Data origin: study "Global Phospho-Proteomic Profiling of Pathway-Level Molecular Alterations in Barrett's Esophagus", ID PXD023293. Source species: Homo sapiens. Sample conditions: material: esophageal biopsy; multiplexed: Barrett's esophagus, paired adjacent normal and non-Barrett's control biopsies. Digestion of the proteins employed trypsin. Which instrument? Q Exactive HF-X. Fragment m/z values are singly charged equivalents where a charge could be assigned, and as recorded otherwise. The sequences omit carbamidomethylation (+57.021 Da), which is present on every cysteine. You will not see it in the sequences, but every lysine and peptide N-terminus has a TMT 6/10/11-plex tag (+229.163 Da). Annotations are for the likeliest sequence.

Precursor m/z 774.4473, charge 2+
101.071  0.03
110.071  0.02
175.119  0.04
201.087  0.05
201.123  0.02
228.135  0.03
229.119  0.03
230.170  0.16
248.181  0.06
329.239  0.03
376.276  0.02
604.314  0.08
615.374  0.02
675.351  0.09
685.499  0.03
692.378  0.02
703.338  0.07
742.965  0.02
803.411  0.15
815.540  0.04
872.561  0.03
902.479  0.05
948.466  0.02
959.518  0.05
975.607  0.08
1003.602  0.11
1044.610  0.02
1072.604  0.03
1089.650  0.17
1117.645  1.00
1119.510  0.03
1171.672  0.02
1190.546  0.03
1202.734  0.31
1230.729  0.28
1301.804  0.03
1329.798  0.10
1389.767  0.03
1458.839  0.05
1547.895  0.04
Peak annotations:
mz,ion
329.24,b1 +V
815.54,b3 +KE
872.56,b4 +G
1003.60,b5 +M
1117.65,b6 +N
1230.73,b7 +I
1329.80,b8 +V
1458.84,b9 +E
201.09,y2-H2O
975.61,a5
1089.65,a6
1202.73,a7
1301.80,a8
1547.90,parent
201.12,int(VE-CO)
228.14,int(NI)
229.12,int(VE)
230.17,cleaved tag
Match: VKEGMNIVEA (confidence 0.99)
PTMs: only the fixed ones
Elemental formula: C62[13C]8H120N14[15N]2O20S
Bonds covered: 8 of 9
Taxon: Homo sapiens
Peptide ends: one end was not made by the enzyme